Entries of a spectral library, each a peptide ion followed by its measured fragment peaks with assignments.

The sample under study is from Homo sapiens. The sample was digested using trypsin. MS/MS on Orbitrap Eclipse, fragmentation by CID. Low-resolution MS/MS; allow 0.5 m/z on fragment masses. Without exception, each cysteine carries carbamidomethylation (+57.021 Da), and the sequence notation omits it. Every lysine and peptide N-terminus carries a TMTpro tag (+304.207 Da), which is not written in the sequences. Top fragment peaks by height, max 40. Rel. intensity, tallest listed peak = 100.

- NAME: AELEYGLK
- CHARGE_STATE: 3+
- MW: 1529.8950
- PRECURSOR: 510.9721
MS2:
'282.72': 5.0 = y2(2+)
'311.24': 4.3 = y3(2+)
'374.16': 2.7
'388.34': 4.1
'392.80': 29.0 = y4(2+)
'404.88': 3.2
'409.29': 2.5
'416.75': 3.0
'426.00': 2.6
'446.62': 3.2
'450.50': 8.1
'451.34': 99.9 = y1
'452.29': 14.2 = y1 iso1
'455.79': 37.8 = b5(2+)
'456.98': 2.5
'482.39': 3.7
'483.56': 5.8
'484.33': 87.6 = b6(2+)
'485.24': 3.6
'491.05': 2.9
'493.17': 3.6
'494.32': 2.4
'499.36': 2.6
'501.96': 6.0
'504.93': 2.5
'531.70': 3.1
'540.90': 100.0 = b7(2+)
'541.81': 3.8
'561.50': 4.4
'564.41': 16.9 = y2
'565.36': 3.5 = y2 iso1
'603.50': 2.5 = y3-H2O
'621.43': 27.1 = y3
'622.45': 4.7 = y3 iso1
'677.45': 2.4
'747.45': 30.3 = b4
'748.44': 5.9 = b4 iso1
'910.50': 4.3 = b5
'967.51': 30.5 = b6
'968.51': 8.6 = b6 iso1
END
Confidence: 99%

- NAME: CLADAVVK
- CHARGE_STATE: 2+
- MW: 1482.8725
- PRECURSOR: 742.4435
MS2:
'451.28': 46.3 = y1
'465.26': 11.8 = b1
'504.06': 6.2
'550.38': 32.4 = y2
'578.27': 12.6 = b2
'593.96': 6.1
'649.42': 23.1 = y3 or b3
'659.37': 6.4
'677.76': 6.3
'707.27': 8.6
'709.76': 6.6
'710.47': 7.0
'719.41': 8.7
'720.70': 100.0 = y4
'721.50': 16.8
'724.24': 7.3
'725.35': 6.5
'733.34': 7.3 = p-H2O(2+)
'764.39': 54.2 = b4
'765.39': 16.3 = b4 iso1
'835.48': 29.6 = y5
'882.69': 6.4
'888.10': 5.8
'906.55': 17.1 = y6
'908.50': 9.7
'934.48': 31.6 = b6
'935.54': 6.5 = b6 iso1
'1019.65': 12.4 = y7
'1033.51': 43.3 = b7
'1034.64': 15.4 = b7 iso1
'1035.80': 10.6
'1254.69': 11.7
'1322.74': 13.9
'1323.73': 17.7
'1324.68': 13.4
'1325.74': 15.7
'1326.75': 27.7
'1327.71': 23.0
'1328.68': 33.8
'1329.70': 29.4
END
Confidence: 99%